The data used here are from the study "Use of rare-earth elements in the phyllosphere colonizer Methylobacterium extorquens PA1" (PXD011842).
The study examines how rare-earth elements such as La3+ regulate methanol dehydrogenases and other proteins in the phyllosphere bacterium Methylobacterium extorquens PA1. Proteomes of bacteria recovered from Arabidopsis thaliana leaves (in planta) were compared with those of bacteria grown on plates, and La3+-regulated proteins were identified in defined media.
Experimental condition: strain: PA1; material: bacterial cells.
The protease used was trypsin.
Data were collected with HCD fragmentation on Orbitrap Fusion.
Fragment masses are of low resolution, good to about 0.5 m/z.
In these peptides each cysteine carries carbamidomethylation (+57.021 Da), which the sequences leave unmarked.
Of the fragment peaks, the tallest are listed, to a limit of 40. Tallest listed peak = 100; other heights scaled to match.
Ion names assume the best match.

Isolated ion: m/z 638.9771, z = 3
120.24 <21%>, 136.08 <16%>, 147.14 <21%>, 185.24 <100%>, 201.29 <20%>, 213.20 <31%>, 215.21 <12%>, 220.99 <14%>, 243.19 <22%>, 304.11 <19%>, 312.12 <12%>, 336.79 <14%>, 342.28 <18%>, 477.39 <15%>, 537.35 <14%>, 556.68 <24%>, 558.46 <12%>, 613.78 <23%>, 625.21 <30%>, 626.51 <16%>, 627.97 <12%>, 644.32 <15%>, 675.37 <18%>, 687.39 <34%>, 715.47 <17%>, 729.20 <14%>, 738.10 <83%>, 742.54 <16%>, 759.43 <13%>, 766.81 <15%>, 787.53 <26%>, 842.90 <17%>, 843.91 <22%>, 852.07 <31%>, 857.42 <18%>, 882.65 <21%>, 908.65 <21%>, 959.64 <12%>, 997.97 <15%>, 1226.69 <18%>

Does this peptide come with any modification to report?
None.

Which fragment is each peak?
185.24	a2
738.10	y12^2
687.39	y11^2
852.07	y14^2
213.20	b2
625.21	y5
787.53	y13^2
556.68	y9^2
613.78	y10^2
120.24	imm F
908.65	y15^2
882.65	y7
147.14	y1
342.28	b3
1226.69	y10
842.90	y14-H2O^2
537.35	y4-NH3

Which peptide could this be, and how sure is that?
VLEVTFNDDEKAMFEK [99%]

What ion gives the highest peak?
Ion a2 is the peak at m/z 185.24: the first 2 residues (VL), charge 1+, minus CO.